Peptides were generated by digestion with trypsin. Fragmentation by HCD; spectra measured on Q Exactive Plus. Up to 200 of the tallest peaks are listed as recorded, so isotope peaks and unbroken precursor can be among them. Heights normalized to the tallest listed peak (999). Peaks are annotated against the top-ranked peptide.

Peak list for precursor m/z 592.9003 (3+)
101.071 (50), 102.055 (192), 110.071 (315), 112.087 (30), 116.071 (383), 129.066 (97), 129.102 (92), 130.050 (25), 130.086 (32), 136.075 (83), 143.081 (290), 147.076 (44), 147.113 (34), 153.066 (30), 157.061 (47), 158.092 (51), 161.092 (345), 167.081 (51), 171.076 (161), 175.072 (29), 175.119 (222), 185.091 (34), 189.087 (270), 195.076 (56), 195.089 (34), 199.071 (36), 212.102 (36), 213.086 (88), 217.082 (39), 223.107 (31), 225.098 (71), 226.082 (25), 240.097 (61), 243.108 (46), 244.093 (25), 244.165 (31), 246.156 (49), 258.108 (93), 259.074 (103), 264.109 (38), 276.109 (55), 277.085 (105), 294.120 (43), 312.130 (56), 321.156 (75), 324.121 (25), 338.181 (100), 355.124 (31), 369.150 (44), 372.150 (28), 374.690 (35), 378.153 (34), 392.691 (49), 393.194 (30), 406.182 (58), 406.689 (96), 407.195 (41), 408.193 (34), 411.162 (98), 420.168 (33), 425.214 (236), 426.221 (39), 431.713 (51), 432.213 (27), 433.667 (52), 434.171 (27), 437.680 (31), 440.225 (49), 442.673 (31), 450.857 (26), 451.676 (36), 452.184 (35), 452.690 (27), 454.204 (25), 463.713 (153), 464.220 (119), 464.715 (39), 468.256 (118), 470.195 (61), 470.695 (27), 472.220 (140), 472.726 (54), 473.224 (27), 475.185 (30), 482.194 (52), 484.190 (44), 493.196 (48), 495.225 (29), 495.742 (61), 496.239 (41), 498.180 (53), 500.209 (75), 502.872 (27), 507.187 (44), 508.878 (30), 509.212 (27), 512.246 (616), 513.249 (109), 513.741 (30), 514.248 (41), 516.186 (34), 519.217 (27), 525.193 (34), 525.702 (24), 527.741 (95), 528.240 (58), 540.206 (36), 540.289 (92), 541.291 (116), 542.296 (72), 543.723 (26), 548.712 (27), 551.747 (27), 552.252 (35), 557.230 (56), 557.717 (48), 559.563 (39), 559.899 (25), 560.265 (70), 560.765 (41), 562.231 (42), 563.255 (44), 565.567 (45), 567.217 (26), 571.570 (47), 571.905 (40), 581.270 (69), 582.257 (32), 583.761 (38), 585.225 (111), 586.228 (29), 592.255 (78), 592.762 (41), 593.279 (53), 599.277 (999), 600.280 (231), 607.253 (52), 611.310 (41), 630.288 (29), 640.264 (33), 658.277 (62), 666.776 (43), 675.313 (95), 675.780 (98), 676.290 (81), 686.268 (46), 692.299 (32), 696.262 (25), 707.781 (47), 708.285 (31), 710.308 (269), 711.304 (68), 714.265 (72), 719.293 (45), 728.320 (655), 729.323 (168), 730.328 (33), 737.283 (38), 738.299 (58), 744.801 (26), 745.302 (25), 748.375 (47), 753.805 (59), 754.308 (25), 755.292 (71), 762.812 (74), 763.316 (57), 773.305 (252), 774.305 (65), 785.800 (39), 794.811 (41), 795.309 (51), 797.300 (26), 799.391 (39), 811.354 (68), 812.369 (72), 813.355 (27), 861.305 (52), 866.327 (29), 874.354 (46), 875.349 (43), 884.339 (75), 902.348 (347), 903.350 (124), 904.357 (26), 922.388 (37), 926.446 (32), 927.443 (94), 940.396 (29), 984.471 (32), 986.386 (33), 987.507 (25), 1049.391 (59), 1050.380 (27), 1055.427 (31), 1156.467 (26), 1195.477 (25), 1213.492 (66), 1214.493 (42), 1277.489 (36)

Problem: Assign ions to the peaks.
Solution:
y1: 175.12
y2: 338.18
y3: 425.21
y4: 512.25
y5: 599.28
y6: 728.32
y11: 1277.49
y12 2+: 707.78
y14 2+: 794.81
b2: 189.09
b5: 500.21
b6: 557.23
b7: 658.28
b8: 773.31
b9: 902.35
b9 2+: 451.68
b10: 1049.39
b10 2+: 525.19
y1-NH3: 158.09
y2-NH3: 321.16
y5-H2O: 581.27
y5-NH3: 582.26
y6-H2O: 710.31
y7-CH4SO: 811.35
y8-CH4SO: 940.40
y8-H2O: 986.39
y9-CH4SO: 1055.43
y10-CH4SO: 1156.47
y11-CH4SO: 1213.49
y12-CH4SO 2+: 675.78
y14-CH4SO 2+: 762.81
y14-H2O 2+: 785.80
b2-H2O: 171.08
b3-H2O: 258.11
b5-H2O: 482.19
b7-H2O: 640.26
b8-H2O: 755.29
b8-H2O 2+: 378.15
b9-H2O: 884.34
b9-H2O 2+: 442.67
b10-H2O 2+: 516.19
a2: 161.09
a7: 630.29
a9: 874.35
prec-CH4SO 3+: 571.57
internal-SS-CO: 147.08
internal-SS-H2O: 157.06
internal-SS: 175.07
internal-HG: 195.09
internal-TD-H2O: 199.07
internal-TD: 217.08
internal-SH: 225.10
internal-EM(+15.99)-H2O: 259.07
internal-EM(+15.99): 277.09
internal-SSH-H2O: 294.12
internal-SSH: 312.13
internal-SSHG: 369.15
internal-HGTD: 411.16
immonium E: 102.06
immonium H: 110.07
immonium R-NH3: 112.09
immonium Y: 136.08
y3 iso1: 426.22
y4 iso1: 513.25
y4 iso2: 514.25
prec-CH4SO 3+ iso1: 571.91
y5 iso1: 600.28
y12 2+ iso1: 708.29
y6 iso1: 729.32
y6 iso2: 730.33
y14-CH4SO 2+ iso1: 763.32
b8 iso1: 774.31
y14 2+ iso1: 795.31
b9 iso1: 903.35
b9 iso2: 904.36
y11-CH4SO iso1: 1214.49

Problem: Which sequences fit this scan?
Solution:
1. STSSHGTDEM(+15.99)ESSSYR	strong

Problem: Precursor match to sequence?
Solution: theoretical_mz=592.9041; error=-6.4 ppm.